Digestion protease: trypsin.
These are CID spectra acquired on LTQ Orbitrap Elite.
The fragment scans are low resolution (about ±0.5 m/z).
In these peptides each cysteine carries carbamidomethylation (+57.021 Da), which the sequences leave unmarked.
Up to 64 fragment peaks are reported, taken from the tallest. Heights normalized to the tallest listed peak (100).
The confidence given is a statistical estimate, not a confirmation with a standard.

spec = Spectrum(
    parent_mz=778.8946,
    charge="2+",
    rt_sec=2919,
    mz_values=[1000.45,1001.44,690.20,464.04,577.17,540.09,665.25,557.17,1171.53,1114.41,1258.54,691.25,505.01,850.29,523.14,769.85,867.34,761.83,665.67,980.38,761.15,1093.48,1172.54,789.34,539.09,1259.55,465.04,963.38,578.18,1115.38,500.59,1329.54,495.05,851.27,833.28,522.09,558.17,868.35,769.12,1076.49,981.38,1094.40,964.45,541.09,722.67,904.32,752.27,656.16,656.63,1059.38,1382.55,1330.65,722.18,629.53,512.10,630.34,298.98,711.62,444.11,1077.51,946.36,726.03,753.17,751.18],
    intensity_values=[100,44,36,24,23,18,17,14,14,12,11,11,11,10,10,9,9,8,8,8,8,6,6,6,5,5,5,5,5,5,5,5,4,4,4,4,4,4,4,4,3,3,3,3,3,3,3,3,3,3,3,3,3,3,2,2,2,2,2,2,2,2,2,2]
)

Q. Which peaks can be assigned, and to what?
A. [(464.04, "y3 +CER"), (577.17, "y4 +L"), (690.20, "y5 +L"), (789.34, "y6 +V"), (1000.45, "y8 +PN"), (1114.41, "y9 +N"), (1171.53, "y10 +G"), (1258.54, "y11 +S"), (1329.54, "y12 +A"), (665.25, "y12^2+"), (298.98, "b3 +LNA"), (557.17, "b6 +SGN"), (867.34, "b9 +PNV"), (980.38, "b10 +L"), (1093.48, "b11 +L"), (1382.55, "b13 +CE"), (539.09, "b6-18"), (540.09, "b6-17"), (751.18, "b8-17"), (850.29, "b9-17"), (963.38, "b10-17"), (1076.49, "b11-17"), (769.85, "p-18^2+"), (465.04, "y3 isotope"), (541.09, "b6-17 isotope"), (558.17, "b6 isotope"), (578.18, "y4 isotope"), (691.25, "y5 isotope"), (851.27, "b9-17 isotope"), (868.35, "b9 isotope"), (964.45, "b10-17 isotope"), (981.38, "b10 isotope"), (1001.44, "y8 isotope"), (1077.51, "b11-17 isotope"), (1094.40, "b11 isotope"), (1115.38, "y9 isotope"), (1172.54, "y10 isotope"), (1259.55, "y11 isotope"), (1330.65, "y12 isotope")]

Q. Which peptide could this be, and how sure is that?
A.
* LNASGNPNVLLCER - 99%

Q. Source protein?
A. 2-dehydro-3-deoxyphosphooctonate aldolase (kdsA, A0A154IDV6, Rhizobium leguminosarum), residues 162 to 175; the same sequence is also encoded elsewhere (other genes: 1).

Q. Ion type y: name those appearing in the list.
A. y3, y4, y5, y6, y8, y9, y10, y11 and y12.

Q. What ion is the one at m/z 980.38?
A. At m/z 980.38: b10, corresponding to the first 10 residues (LNASGNPNVL), charge 1+.